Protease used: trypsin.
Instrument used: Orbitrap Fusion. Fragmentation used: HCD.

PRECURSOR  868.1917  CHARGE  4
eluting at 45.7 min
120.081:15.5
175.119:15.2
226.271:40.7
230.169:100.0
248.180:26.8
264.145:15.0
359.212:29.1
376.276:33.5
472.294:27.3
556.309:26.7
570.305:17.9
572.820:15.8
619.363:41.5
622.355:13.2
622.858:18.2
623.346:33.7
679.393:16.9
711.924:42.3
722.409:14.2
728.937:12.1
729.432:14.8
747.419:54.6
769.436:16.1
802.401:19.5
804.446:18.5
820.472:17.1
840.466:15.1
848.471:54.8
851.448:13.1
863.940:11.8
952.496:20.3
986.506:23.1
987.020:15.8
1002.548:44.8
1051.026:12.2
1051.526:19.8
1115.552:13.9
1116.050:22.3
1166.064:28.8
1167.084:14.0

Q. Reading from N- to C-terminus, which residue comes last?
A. The residue is lysine (K).

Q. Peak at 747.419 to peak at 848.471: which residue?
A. Measured gap 101.052 versus residue mass 101.048: a match to threonine (T).

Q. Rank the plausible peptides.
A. [TMT6plex]-ELFQTPGHTEESMTDDK[TMT6plex]ITEVSC[Carbamidomethyl]K[TMT6plex], probability 0.99

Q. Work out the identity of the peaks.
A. imm F 120.081 | intact tag 230.169 | b(1) 359.212 | y(1) 376.276 | b(2) 472.294 | b(8)^2+ 570.305 | b(3) 619.363 | y(3) 623.346 | y(8)^2+ 711.924 | y(4) 722.409 | b(4) 747.419 | y(9)^2+ 769.436 | b(17)^3+ 802.401 | a(5) 820.472 | b(5) 848.471 | y(5) 851.448 | precursor-17^4+ 863.940 | y(6) 952.496 | y(13)^2+ 986.506 | b(7) 1002.548 | y(14)^2+ 1051.026 | y(14)^2+ 13C 1051.526 | y(15)^2+ 1115.552 | y(15)^2+ 13C 1116.050 | y(16)^2+ 1166.064

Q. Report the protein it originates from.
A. Proliferation marker protein Ki-67 (MKI67, P46013), residues 1959 to 1982.

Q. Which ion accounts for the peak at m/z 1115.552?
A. The annotation at m/z 1115.552 is y(15)^2+, which stands for the last 15 residues (EESMTDDKITEVSCK), charge 2+.

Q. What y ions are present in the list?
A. y1, y3, y4, y5, y6, y8, y9, y13, y14, y15 and y16.